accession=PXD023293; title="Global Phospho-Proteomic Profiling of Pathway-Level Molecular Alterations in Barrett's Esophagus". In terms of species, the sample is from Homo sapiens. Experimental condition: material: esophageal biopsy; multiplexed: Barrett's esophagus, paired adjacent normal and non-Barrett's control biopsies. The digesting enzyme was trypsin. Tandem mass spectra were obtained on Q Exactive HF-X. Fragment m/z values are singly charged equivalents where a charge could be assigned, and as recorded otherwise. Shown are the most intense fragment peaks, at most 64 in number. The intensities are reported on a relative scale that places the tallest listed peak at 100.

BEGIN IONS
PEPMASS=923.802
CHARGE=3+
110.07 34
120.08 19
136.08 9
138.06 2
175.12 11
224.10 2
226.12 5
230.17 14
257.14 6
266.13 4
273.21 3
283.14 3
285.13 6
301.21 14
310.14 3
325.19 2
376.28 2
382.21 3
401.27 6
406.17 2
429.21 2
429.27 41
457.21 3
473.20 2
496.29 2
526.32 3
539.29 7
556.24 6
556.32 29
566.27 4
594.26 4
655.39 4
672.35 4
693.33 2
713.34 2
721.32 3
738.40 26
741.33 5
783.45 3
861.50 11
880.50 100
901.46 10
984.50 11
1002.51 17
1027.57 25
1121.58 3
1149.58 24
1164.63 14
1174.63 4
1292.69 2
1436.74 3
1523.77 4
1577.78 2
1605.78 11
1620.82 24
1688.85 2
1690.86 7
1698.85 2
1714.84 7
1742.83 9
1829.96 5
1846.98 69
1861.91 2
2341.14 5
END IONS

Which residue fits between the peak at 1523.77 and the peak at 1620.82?
That is a gap of 97.05, so it matches proline (P) (residue mass 97.05).

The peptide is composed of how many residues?
Peptide length = 25 residues.

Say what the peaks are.
175.12 -> y1 +R | 556.32 -> y6 | 655.39 -> y7 +V | 783.45 -> y8 +Q | 880.50 -> y9 +P | 1027.57 -> y10 +F | 1164.63 -> y11 +H | 1292.69 -> y13 +GA | 1436.74 -> y15 +GS | 1523.77 -> y16 +S | 1620.82 -> y17 +P | 2341.14 -> y23 | 301.21 -> b1 +[+229.1629]-A | 429.27 -> b2 +Q | 526.32 -> b3 +P | 738.40 -> b5 +PD | 901.46 -> b6 +Y | 1002.51 -> b7 +T | 1149.58 -> b8 +F | 1605.78 -> b14 | 1742.83 -> b15 +H | 539.29 -> y6-17 | 984.50 -> b7-18 | 273.21 -> a1 | 401.27 -> a2 | 1121.58 -> a8 | 1577.78 -> a14 | 1714.84 -> a15 | 226.12 -> int QP | 257.14 -> int HF-28 | 266.13 -> int GAH | 283.14 -> int PGGA | 285.13 -> int HF | 310.14 -> int PPD | 325.19 -> int PQV | 382.21 -> int QVPG | 457.21 -> int PSGSGA | 473.20 -> int PPDY | 721.32 -> int PPDYTF | 110.07 -> immonium H | 120.08 -> immonium F | 136.08 -> immonium Y | 230.17 -> cleaved tag

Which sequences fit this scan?
[+229.1629]-AQPPDYTFPSGSGAHFPQVPGGAVR
Estimated probability: 0.99
Lower-ranked matches: none close

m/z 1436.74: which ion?
The peak at m/z 1436.74 is the ion y15, which here means the last 15 residues (GSGAHFPQVPGGAVR), charge 1+.